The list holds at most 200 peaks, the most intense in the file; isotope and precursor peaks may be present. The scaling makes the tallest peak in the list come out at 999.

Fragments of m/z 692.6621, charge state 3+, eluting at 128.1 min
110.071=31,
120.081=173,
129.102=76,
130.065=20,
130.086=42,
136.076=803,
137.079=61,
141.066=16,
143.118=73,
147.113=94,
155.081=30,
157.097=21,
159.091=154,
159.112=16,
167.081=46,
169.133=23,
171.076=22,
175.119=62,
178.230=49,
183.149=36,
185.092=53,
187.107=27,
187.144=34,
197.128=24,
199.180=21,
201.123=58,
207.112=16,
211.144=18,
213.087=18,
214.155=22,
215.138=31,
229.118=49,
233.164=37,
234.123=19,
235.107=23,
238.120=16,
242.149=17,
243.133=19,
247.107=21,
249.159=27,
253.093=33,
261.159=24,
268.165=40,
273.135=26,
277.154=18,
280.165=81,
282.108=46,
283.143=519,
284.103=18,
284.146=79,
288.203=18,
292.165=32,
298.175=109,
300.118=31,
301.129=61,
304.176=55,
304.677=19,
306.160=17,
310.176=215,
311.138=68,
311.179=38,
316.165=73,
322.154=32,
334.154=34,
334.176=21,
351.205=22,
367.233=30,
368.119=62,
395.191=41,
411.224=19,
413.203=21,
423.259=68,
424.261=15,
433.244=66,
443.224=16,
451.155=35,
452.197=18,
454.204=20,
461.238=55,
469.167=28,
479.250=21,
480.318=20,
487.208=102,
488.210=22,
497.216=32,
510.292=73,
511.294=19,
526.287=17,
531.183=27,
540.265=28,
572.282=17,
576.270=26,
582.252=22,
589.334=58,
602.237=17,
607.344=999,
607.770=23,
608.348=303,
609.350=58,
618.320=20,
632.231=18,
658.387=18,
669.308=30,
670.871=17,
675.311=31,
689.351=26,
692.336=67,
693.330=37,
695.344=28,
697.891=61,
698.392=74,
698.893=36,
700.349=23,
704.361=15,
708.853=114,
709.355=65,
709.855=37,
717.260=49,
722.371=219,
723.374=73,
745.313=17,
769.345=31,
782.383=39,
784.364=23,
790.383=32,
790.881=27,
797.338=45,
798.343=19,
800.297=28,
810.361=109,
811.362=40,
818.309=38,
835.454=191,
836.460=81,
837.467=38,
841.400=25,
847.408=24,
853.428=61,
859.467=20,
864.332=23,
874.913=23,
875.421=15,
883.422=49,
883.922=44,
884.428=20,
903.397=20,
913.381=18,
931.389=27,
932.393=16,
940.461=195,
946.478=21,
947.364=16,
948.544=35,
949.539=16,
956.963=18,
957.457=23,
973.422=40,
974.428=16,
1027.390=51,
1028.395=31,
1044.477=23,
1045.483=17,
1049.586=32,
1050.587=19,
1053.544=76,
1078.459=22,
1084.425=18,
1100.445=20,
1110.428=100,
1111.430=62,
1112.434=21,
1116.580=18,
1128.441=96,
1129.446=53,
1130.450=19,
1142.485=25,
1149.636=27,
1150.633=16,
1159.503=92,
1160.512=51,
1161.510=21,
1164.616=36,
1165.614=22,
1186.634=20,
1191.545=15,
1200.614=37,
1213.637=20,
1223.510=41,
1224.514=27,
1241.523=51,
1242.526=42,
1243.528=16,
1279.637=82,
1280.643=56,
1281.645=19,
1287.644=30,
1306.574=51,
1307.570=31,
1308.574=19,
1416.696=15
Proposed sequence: YFWYHN[+0.9840]DTLLDPSLYK [99%]
Modified residues: deamidation on N6; Formula: C101H134N20O28; Precursor mass error: -1.5 ppm; Explained intensity: 69%; Cleavages seen: 15 of 15; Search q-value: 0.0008; Source protein: Cartilage intermediate layer protein 1 (CILP, O75339); Taxon: Homo sapiens; Precursor neutral mass: 2074.964 Da
Peak assignments:
mz,ion
147.113,y1
310.176,y2
423.259,y3
510.292,y4
607.344,y5
304.176,y5++
722.371,y6
835.454,y7
948.544,y8
1049.586,y9
1164.616,y10
1279.637,y11
1416.696,y12
708.853,y12++
790.383,y13++
883.422,y14++
956.963,y15++
311.138,b2
497.216,b3
797.338,b5
1027.390,b7
1128.441,b8
1241.523,b9
129.102,y1-H2O
130.086,y1-NH3
292.165,y2-H2O
589.334,y5-H2O
704.361,y6-H2O
1110.428,b8-H2O
1223.510,b9-H2O
283.143,a2
769.345,a5
1100.445,a8
157.097,internal PS-CO
167.081,internal PS-H2O
185.092,internal PS
187.144,internal TL-CO
197.128,internal TL-H2O
201.123,internal SL
213.087,internal DP
215.138,internal TL
229.118,internal LD
249.159,internal LY-CO
253.093,internal HN[+0.9840]
273.135,internal YH-CO
277.154,internal LY
280.165,internal PSL-H2O
282.108,internal DPS-H2O
298.175,internal PSL
300.118,internal DPS
301.129,internal YH
306.160,internal FW-CO
334.154,internal FW
368.119,internal HN[+0.9840]D
413.203,internal LDPS
461.238,internal PSLY
469.167,internal HN[+0.9840]DT
487.208,internal WYH
531.183,internal YHN[+0.9840]D
602.237,internal WYHN[+0.9840]
110.071,imm H
120.081,imm F
136.076,imm Y
159.091,imm W
137.079,imm Y 13C
284.146,a2 13C
304.677,y5++ 13C
311.179,y2 13C
424.261,y3 13C
488.210,internal WYH 13C
511.294,y4 13C
608.348,y5 13C
609.350,y5 13C2
709.355,y12++ 13C
709.855,y12++ 13C2
723.374,y6 13C
790.881,y13++ 13C
798.343,b5 13C
836.460,y7 13C
837.467,y7 13C2
883.922,y14++ 13C
884.428,y14++ 13C2
949.539,y8 13C
957.457,y15++ 13C
1028.395,b7 13C
1050.587,y9 13C
1111.430,b8-H2O 13C
1112.434,b8-H2O 13C2
1129.446,b8 13C
1130.450,b8 13C2
1165.614,y10 13C
1224.514,b9-H2O 13C
1242.526,b9 13C
1243.528,b9 13C2
1280.643,y11 13C
1281.645,y11 13C2

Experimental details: The origin of the sample is Homo sapiens. Experimental condition: material: annulus fibrosus; treatment: ex vivo explant culture with heavy arginine and lysine in hypoxia (1% oxygen); time: 7 days; medium: arginine- and lysine-free alpha-MEM with 10% dialysed FBS, Arg6 and Lys4. Protease: trypsin. Instrument = Orbitrap Fusion Lumos; fragmentation = HCD.